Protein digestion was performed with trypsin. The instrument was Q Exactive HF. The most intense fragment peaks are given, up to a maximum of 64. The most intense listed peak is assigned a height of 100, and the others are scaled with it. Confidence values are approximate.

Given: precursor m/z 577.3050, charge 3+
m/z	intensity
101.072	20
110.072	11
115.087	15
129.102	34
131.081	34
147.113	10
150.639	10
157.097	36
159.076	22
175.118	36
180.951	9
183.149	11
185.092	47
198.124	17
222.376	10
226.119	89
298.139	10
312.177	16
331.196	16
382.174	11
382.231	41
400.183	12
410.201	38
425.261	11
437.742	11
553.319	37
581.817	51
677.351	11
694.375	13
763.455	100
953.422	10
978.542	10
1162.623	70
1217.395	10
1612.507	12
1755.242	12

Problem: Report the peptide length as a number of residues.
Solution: Residue count: 16.

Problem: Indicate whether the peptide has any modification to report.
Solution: No, none to report.

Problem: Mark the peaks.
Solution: y1 (175.118), y2 (312.177), y3 (425.261), y4 (553.319), y6 (763.455), y6++ (382.231), y8 (978.542), y10 (1162.623), y10++ (581.817), y12++ (694.375), b2 (159.076), a2 (131.081), int(SP-CO) (157.097), int(SP) (185.092), int(PQ-CO) (198.124), int(PQ) (226.119), int(QPSS) (400.183), int(PSPQ) (410.201), immonium Q (101.072), immonium H (110.072)

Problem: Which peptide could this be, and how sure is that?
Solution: {"ASPSPQPSSQPLQIHR": "99%"}

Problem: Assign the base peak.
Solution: Ion y6 is the peak at m/z 763.455: the last 6 residues (PLQIHR), charge 1+.

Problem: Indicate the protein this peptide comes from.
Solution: Echinoderm microtubule-associated protein-like 4 (EML4, Q9HC35), residues 143 to 158.